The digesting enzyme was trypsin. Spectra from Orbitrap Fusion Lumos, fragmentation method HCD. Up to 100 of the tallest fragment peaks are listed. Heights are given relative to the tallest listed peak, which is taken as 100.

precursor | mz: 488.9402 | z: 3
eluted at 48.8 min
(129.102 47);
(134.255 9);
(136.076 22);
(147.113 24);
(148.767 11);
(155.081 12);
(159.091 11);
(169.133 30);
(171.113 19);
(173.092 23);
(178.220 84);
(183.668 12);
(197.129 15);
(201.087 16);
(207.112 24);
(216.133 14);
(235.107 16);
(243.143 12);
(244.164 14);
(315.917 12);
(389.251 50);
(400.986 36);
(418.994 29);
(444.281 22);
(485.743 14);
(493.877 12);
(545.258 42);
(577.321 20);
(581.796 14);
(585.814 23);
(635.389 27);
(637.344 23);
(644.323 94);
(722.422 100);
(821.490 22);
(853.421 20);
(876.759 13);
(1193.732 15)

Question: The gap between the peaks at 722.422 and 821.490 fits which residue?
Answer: The gap amounts to 99.068; the matching residue is valine (V) at residue mass 99.068.

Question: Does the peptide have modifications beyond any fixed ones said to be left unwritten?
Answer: Modified: yes (a diglycine remnant of ubiquitin on K11).

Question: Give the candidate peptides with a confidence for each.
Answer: SKAEEVVSFVK[GG]K
Certainty: very high

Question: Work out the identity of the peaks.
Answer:
y1 147.113
y2 389.251
y4 635.389
y5 722.422
y6 821.490
b2 216.133
b5 545.258
b6 644.323
y1-H2O 129.102

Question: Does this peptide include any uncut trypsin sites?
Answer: 1: after K2.

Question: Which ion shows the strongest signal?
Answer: The identity of the m/z 722.422 peak is y5: the last 5 residues (SFVKK), charge 1+.

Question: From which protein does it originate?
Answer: FUN14 domain-containing protein 2 (FUNDC2, Q9BWH2), residues 160 to 171.